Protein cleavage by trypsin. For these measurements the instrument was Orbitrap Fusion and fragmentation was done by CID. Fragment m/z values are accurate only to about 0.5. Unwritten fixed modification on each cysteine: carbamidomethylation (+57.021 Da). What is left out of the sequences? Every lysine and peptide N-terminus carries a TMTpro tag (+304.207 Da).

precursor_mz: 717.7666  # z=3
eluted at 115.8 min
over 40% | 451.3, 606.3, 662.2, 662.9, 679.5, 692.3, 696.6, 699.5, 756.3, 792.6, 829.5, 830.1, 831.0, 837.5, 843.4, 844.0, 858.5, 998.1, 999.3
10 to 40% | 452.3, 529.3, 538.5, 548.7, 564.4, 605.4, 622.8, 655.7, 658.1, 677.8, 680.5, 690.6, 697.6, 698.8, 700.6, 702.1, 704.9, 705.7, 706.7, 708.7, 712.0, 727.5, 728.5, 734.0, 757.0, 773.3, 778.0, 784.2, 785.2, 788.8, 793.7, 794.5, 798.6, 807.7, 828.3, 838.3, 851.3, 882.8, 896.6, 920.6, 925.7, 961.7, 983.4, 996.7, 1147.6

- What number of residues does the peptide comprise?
  Length: 11 residues.

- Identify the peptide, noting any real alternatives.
  KETELLGSFSK (98%)

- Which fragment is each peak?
  451.3 y1 +K
538.5 y2 +S
829.5 y5 +GSF
605.4 b5++
662.2 b6++ +L
690.6 b7++ +G
734.0 b8++ +S
807.7 b9++ +F
851.3 b10++ +S
798.6 b9-H2O++
712.0 precursor-H2O+++

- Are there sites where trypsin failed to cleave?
  1 in total, after K1.

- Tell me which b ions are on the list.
  b5, b6, b7, b8, b9 and b10.

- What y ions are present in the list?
  y1, y2 and y5.

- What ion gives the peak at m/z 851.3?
  The ion b10++ accounts for m/z 851.3: the first 10 residues (KETELLGSFS), charge 2+.